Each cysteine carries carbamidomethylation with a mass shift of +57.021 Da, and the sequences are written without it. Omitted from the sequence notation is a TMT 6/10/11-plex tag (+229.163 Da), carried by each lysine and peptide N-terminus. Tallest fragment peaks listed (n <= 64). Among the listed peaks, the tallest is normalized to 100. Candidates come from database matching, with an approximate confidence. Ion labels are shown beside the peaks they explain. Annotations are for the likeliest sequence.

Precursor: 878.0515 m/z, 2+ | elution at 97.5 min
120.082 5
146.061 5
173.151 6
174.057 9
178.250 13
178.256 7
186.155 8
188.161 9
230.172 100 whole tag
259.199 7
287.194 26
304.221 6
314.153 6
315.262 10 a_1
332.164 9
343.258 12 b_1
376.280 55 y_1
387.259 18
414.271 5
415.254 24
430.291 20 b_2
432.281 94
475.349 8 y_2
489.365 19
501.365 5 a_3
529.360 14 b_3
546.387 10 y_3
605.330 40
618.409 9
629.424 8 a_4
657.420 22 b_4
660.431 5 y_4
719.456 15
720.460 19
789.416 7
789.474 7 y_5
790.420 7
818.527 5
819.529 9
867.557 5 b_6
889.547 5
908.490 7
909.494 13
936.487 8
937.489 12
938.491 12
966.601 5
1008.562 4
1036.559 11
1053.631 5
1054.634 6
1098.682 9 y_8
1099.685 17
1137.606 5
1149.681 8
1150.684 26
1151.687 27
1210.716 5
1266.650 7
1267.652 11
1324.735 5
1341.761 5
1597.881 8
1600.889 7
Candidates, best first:
1) LSVQPLVENAVK	0.99
Modifications: only the fixed ones; Calculated mass: 1754.0708 Da; Precursor error: +10.1 ppm; Explained intensity: 32%; Backbone bonds with an ion: 10 of 11; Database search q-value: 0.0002; Residues whose order the peaks leave open: P5-L6

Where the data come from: Origin (species): Desulfitobacterium hafniense DCB-2. The sample: strain: DCB-2; material: cells; extract: OFF-Gel peptide fraction; fraction: 07. Protein digestion was performed with trypsin. Acquisition details: instrument Orbitrap Fusion Lumos, fragmentation HCD.